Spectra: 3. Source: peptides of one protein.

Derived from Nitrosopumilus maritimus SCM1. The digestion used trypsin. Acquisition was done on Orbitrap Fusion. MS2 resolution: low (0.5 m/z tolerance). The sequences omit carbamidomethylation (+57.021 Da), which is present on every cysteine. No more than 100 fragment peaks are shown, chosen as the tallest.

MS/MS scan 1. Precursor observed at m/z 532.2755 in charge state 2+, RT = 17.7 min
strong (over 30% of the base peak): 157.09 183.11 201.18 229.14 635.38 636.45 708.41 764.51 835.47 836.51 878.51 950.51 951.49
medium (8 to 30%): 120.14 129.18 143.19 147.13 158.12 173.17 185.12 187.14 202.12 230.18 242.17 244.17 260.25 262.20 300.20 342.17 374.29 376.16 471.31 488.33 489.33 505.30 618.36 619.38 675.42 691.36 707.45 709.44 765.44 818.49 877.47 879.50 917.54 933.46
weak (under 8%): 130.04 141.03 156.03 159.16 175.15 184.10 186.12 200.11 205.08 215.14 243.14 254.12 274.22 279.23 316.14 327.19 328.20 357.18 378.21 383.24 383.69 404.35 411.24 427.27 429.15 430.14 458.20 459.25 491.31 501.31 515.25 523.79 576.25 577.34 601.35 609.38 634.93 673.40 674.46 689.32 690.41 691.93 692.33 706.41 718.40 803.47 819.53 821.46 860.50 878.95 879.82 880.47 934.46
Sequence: LDAEFNNIK - firm
Assigned peaks:
mz,ion
835.47,y(7)+
229.14,b(2)+
950.51,y(8)+
635.38,y(5)+
201.18,a(2)+
836.51,y(7)+ isotope
951.49,y(8)+ isotope
764.51,y(6)+
636.45,y(5)+ isotope
488.33,y(4)+
120.14,immonium F
765.44,y(6)+ isotope
129.18,y(1)-H2O+
147.13,y(1)+
618.36,y(5)-NH3+
300.20,b(3)+
374.29,y(3)+
933.46,y(8)-NH3+
489.33,y(4)+ isotope
242.17,y(2)-H2O+
917.54,b(8)+
471.31,y(4)-NH3+
260.25,y(2)+
934.46,y(8)-NH3+ isotope
673.40,b(6)-NH3+
576.25,b(5)+
429.15,b(4)+
411.24,b(4)-H2O+

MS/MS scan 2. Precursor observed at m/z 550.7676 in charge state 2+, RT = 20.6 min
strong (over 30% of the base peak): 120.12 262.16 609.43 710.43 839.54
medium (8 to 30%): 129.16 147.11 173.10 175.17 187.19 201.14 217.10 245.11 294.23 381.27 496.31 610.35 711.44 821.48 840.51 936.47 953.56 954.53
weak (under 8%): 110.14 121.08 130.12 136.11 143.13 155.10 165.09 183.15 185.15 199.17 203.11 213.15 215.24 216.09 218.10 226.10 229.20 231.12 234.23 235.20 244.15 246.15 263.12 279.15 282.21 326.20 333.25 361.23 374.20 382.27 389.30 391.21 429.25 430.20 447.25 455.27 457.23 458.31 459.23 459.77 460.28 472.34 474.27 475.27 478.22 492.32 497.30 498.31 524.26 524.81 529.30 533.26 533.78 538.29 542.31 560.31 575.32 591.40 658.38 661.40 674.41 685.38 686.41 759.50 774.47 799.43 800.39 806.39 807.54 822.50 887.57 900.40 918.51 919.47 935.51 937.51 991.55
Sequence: FNETIDSFK - firm
Assigned peaks:
mz,ion
839.54,y(7)+
609.43,y(5)+
710.43,y(6)+
262.16,b(2)+
496.31,y(4)+
953.56,y(8)+
840.51,y(7)+ isotope
381.27,y(3)+
821.48,y(7)-H2O+
245.11,b(2)-NH3+
711.44,y(6)+ isotope
936.47,b(8)-H2O+ or y(8)-NH3+
610.35,y(5)+ isotope
129.16,y(1)-H2O+
147.11,y(1)+
294.23,y(2)+
234.23,a(2)+
244.15,b(2)-H2O+
374.20,b(3)-NH3+
391.21,b(3)+
497.30,y(4)+ isotope
475.27,b(4)-NH3+
492.32,b(4)+
591.40,y(5)-H2O+
935.51,y(8)-H2O+
382.27,y(3)+ isotope
474.27,b(4)-H2O+

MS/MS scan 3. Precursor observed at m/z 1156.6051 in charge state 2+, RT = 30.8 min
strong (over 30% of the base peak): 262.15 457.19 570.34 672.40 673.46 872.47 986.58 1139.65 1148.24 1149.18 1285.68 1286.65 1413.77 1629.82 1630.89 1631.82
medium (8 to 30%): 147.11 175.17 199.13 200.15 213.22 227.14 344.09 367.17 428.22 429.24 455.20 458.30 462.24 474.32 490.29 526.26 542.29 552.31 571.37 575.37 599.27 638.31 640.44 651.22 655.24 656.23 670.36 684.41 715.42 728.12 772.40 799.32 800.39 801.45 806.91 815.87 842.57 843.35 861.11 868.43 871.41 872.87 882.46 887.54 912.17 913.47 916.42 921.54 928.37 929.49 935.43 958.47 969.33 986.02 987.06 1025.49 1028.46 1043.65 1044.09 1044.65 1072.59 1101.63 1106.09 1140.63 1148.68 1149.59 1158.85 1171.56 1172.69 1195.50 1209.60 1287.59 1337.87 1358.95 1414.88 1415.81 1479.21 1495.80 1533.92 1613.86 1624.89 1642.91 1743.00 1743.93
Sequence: IIDDIISEKNEELQPLAESR - firm
Assigned peaks:
mz,ion
672.40,y(6)+
457.19,b(4)+
1629.82,y(14)+
673.46,y(6)+ isotope
262.15,y(2)+
570.34,b(5)+
1285.68,y(11)+
1413.77,y(12)+
542.29,a(5)+
227.14,b(2)+
800.39,y(7)+
1043.65,y(18)++
199.13,a(2)+
462.24,y(4)+
1414.88,y(12)+ isotope
986.02,y(17)++
571.37,b(5)+ isotope
1171.56,y(10)+
458.30,b(4)+ isotope
871.41,a(8)+
913.47,y(8)+
175.17,y(1)+
429.24,a(4)+
575.37,y(5)+
1025.49,y(9)-NH3+
1743.00,y(15)+
1495.80,b(13)-NH3+
552.31,b(5)-H2O+

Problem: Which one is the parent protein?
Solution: peptidylprolyl isomerase (Nmar_0007, A9A4Z8).

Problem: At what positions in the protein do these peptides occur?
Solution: LDAEFNNIK (110-118), IIDDIISEKNEELQPLAESR (281-300), FNETIDSFK (367-375).

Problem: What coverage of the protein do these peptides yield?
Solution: 7% coverage, from 38 of 509 residues.